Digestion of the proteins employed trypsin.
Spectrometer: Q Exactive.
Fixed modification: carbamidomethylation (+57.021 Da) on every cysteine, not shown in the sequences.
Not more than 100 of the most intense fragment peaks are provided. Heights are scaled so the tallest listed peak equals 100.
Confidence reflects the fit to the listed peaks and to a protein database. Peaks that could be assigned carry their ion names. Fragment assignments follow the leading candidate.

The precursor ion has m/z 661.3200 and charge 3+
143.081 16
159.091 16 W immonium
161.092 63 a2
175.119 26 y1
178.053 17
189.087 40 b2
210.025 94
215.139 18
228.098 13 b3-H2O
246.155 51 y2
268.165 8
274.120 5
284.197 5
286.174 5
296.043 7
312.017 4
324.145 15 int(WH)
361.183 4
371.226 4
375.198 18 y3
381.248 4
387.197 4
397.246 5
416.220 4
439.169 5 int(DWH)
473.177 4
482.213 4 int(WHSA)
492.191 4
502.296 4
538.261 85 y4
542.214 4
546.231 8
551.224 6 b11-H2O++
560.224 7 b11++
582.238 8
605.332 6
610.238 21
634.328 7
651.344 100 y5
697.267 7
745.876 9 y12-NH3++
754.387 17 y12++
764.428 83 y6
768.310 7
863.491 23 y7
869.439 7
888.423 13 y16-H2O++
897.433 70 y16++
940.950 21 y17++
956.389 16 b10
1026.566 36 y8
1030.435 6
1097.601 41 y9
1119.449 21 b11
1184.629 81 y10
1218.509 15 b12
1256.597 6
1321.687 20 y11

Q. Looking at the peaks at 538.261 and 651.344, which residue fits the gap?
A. The peaks are 113.083 apart, matching leucine or isoleucine (L/I) with residue mass 113.084.

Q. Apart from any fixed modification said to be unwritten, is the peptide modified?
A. No.

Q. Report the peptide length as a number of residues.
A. 18 amino acid residues.

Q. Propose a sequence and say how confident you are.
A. TSGGGDWHSAYVLLYEAR
How sure: confident, 99%

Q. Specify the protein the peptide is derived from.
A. Ubiquitin carboxyl-terminal hydrolase 14 (usp-14, Q17361), residues 441 to 458.

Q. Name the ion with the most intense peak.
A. The signal at m/z 651.344 is annotated y5: the last 5 residues (LYEAR), charge 1+.

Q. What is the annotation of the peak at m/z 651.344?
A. The peak at m/z 651.344 is the ion y5, which here means the last 5 residues (LYEAR), charge 1+.

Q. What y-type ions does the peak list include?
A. y1, y2, y3, y4, y5, y6, y7, y8, y9, y10, y11, y12, y16 and y17.